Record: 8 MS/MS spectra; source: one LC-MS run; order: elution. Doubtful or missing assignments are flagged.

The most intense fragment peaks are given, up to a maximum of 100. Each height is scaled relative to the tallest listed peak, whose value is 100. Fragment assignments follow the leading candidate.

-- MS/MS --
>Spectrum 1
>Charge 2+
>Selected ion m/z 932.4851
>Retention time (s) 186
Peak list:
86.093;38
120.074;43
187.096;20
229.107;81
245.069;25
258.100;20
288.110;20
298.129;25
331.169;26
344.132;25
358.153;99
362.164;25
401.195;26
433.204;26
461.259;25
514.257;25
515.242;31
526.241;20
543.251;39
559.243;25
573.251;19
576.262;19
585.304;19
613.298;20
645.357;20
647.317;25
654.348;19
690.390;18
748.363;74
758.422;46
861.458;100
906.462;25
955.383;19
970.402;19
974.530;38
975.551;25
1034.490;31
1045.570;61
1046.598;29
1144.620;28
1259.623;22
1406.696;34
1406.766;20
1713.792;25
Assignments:
y8	861.458
b3	358.153
b2	229.107
y7	748.363
y10	1045.570
imm. L/I	86.093
y9	974.530
y11	1144.620
internal-ITGE	401.195
internal-FDVA	433.204
internal-DEV	344.132
internal-VFD	362.164
y4	461.259
y6	647.317
y12	1259.623
internal-TGE	288.110
y13	1406.766
Call: IDEVFDVAIITGELNSK isolated at M+1
Probability correct: 99%
Residues the ladder does not order: I1-D2, G12-E13, L14-K17

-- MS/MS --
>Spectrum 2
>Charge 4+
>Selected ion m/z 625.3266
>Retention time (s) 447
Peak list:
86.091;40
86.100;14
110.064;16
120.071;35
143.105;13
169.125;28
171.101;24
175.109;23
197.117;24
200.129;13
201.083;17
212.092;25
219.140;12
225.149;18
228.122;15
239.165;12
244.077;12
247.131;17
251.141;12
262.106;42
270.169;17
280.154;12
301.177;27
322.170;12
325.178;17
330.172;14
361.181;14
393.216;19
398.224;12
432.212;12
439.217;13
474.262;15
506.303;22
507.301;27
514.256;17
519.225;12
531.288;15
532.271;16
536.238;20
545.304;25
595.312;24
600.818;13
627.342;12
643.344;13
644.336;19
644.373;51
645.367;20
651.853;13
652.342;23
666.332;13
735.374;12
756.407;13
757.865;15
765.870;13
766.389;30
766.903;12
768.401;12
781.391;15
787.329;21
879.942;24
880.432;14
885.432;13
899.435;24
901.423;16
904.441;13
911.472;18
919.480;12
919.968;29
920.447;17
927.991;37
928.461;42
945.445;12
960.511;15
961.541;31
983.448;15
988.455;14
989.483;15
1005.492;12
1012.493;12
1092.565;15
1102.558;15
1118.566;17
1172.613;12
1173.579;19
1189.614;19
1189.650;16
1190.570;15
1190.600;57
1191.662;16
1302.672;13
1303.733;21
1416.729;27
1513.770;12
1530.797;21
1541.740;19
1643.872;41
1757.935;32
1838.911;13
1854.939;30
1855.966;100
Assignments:
b16 isotope	1855.966
y10	1190.600
b16++	927.991
b16	1854.939
b16-NH3++ isotope	919.968
a2	169.125
y4 isotope	507.301
y12	1416.729
y3++	197.117
y11++	652.342
y4	506.303
y11	1303.733
b11-H2O++	645.367
y3	393.216
y10-NH3	1173.579
b9-H2O++	532.271
y18-H2O++	1092.565
y5	643.344
b16-NH3++	919.480
Call: VPVIYEENHLLPM(ox)GFVHLAFR isolated at M+1
Probability correct: 25%
Alternative assignments: VPVIYEEN(deam)HLLPM(ox)GFVHLAFR - 25%
The extra dalton could be deamidation or an isotope peak.

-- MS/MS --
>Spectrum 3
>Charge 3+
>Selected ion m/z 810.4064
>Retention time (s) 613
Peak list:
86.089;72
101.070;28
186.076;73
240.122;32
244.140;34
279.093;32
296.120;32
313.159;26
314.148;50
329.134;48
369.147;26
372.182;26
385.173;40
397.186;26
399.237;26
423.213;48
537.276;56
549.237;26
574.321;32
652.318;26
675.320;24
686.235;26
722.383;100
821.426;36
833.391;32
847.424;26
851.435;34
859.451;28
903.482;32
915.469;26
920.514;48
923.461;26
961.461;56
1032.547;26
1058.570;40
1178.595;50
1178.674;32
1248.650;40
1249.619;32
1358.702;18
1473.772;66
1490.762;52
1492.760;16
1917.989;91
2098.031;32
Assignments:
y5	722.383
y12-NH3	1473.772
y4	537.276
y12	1490.762
b3	314.148
y3	423.213
y7	920.514
y18++	1058.570
b4	385.173
y10	1248.650
y6	821.426
y18-H2O	2098.031
y7-NH3	903.482
imm. Q	101.070
y15++	923.461
internal-VK(cam)N	399.237
y11-H2O	1358.702
b14-NH3	1492.760
Call: NAQAQAEILNQAEQVVK(cam)NFEK
Probability correct: 85%
Residues the ladder does not order: N1-Q3, Q5-A6, E7-L9, N10-Q11, A12-Q14, F19-K21

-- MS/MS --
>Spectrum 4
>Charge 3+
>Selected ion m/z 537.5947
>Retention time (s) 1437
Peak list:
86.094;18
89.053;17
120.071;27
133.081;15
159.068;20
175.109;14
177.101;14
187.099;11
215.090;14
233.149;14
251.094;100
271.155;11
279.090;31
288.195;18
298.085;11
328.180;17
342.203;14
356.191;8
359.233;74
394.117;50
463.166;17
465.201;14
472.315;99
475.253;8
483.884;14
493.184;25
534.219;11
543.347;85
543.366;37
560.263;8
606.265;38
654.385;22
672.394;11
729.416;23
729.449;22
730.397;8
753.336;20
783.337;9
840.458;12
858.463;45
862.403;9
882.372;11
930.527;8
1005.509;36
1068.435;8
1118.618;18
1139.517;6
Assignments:
a2	251.094
y4	472.315
y3	359.233
b3	394.117
y7	858.463
b5	606.265
y5	543.366
y8	1005.509
b2	279.090
b4	493.184
y6	729.416
b6	753.336
y9	1118.618
imm. L/I	86.094
y2	288.195
internal-DVL	328.180
y3-NH3	342.203
y1	175.109
y7-H2O	840.458
b7	882.372
y6-H2O++	356.191
internal-DVLF	475.253
b8	1068.435
Call: DYDVLFEE(cam)AIALR
Probability correct: 40%
Alternative assignments: DYDVLFE(cam)EAIALR - 35%
The peaks do not settle the modification site.

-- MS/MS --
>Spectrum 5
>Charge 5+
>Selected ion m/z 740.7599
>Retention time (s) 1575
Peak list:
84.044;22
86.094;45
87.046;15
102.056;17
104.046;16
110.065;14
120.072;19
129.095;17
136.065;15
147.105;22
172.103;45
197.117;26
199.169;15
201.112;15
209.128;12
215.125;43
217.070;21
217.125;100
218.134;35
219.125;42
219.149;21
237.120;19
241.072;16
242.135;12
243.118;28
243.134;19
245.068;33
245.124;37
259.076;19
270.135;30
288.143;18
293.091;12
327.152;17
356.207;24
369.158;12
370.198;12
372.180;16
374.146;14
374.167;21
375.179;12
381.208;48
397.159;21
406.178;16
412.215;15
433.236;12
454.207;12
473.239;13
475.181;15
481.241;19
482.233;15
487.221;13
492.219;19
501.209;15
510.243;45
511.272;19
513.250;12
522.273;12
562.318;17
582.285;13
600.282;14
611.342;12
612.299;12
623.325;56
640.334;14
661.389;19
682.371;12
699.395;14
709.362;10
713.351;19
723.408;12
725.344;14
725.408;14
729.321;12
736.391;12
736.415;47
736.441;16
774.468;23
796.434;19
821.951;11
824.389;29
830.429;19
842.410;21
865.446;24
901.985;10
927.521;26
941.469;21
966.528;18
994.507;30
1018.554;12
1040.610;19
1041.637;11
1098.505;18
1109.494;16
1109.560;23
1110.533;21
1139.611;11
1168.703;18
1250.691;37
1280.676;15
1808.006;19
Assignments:
a2	217.125
y5	623.325
y3	381.208
y6	736.415
imm. L/I	86.094
y4	510.243
b2	245.124
y8	994.507
y7	865.446
internal-LEI	356.207
y9	1109.560
imm. E-H2O	84.044
y1	147.105
b3	374.167
y4-H2O	492.219
internal-PLTIHV	661.389
internal-PLTIH	562.318
imm. E	102.056
internal-NEK	372.180
y2-NH3	201.112
b7-H2O	725.344
y10-NH3++	582.285
internal-IANA	370.198
y7++	433.236
Call: MLEIANAINEKDPLTIHVLENC(cam)ADEELLEYAK isolated at M+1
Probability correct: 55%
Alternative assignments: MLEIANAIN(deam)EKDPLTIHVLENC(cam)ADEELLEYAK - 15%; MLEIANAINEKDPLTIHVLEN(deam)C(cam)ADEELLEYAK - 15%
The extra dalton could be deamidation or an isotope peak.

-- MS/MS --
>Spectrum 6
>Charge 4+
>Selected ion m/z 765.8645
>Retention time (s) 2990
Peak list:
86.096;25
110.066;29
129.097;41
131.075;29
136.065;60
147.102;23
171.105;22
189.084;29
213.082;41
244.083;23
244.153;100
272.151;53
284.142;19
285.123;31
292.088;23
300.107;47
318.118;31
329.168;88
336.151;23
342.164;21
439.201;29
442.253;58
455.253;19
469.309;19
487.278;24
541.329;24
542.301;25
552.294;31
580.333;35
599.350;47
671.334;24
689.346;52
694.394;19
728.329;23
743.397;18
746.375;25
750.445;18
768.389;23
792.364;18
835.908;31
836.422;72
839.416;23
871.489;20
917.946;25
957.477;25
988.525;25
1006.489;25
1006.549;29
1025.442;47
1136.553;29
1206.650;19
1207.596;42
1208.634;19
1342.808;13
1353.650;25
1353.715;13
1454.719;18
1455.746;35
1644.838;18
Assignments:
b3	329.168
y6	836.422
b4	442.253
b2	272.151
y5	689.346
y17++	1025.442
b6-H2O	580.333
y4	552.294
y14++	835.908
a1	131.075
y3	439.201
y8	1006.549
imm. L/I	86.096
y8-H2O	988.525
b5	541.329
y5-H2O	671.334
y10	1206.650
b8-H2O	750.445
y13++	792.364
y12	1454.719
y11	1353.715
Call: (cam)-TIGLVGLGDQDTYSETFAEGIFHIYEK
Probability correct: 70%

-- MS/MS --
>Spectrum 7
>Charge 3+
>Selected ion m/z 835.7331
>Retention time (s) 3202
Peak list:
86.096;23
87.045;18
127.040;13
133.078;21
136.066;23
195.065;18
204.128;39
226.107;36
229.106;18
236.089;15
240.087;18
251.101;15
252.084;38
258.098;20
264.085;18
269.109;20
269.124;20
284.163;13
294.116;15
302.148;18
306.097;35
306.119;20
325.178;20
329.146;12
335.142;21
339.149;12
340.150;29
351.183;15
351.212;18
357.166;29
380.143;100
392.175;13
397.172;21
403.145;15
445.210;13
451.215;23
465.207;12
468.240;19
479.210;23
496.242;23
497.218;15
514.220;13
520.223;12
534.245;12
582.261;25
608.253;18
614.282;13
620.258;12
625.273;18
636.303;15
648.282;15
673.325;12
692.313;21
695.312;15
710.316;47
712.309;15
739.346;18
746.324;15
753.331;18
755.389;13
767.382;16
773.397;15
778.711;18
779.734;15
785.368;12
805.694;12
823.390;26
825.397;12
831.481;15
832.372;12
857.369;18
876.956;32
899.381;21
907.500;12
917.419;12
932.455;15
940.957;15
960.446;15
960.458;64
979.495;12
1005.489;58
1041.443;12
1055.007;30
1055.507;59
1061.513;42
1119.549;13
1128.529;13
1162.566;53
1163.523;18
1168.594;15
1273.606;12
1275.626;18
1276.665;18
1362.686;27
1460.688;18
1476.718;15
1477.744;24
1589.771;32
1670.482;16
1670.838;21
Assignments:
b3-NH3	380.143
y8	960.458
y18++ isotope	1055.507
y17++	1005.489
y10	1162.566
y6	710.316
y9	1061.513
y2	204.128
b2-NH3	252.084
y14	1589.771
y15++	876.956
y18++	1055.007
internal-TTH	340.150
internal-QVE	357.166
y12	1362.686
y7	823.390
y13 isotope	1477.744
b4-NH3	479.210
b4	496.242
imm. L/I	86.096
b7-NH3	899.381
b3	397.172
b2	269.124
internal-PQV	325.178
b5	625.273
y3	351.212
b5-NH3	608.253
b6	753.331
y20+++	778.711
y11	1275.626
y13	1476.718
b2-H2O	251.101
y16-NH3++	932.455
y16++	940.957
internal-EQYL	534.245
y12-NH3++	673.325
Call: (cam)-NPQVEQYLNSLTTHLC(cam)QAFGK
Probability correct: 45%

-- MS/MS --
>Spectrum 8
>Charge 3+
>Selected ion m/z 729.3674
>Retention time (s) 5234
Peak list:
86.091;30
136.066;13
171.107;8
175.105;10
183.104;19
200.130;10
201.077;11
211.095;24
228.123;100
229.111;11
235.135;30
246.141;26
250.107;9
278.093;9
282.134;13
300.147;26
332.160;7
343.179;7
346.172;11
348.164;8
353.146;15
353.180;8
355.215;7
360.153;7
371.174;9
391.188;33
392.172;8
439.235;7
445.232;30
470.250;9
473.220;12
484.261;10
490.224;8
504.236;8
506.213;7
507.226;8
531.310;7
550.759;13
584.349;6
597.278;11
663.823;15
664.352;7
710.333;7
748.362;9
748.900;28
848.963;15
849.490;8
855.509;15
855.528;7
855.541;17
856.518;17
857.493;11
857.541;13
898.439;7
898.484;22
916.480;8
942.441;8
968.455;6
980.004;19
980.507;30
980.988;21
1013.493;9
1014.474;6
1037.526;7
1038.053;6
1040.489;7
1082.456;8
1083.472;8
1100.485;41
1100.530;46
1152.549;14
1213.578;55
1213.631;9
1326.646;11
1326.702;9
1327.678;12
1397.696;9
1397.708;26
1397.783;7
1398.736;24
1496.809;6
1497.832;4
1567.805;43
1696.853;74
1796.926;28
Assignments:
y15	1696.853
y10	1213.578
y9	1100.530
y14	1567.805
b3	391.188
y17++ isotope	980.507
y13++	748.900
y12	1397.708
y16++	898.484
y17++	980.004
y11++	663.823
y15++	848.963
y9++	550.759
y6	748.362
y8	1013.493
y11	1326.702
y7	942.441
y8++	507.226
y4	504.236
y9-NH3	1083.472
y13	1496.809
y13 isotope	1497.832
Call: LNYVEAVALISAH(cam)IMEEAR
Probability correct: 70%

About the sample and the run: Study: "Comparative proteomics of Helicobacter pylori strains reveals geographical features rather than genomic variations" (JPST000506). Experimental condition: organism: Helicobacter pylori. Protein digestion was performed with trypsin.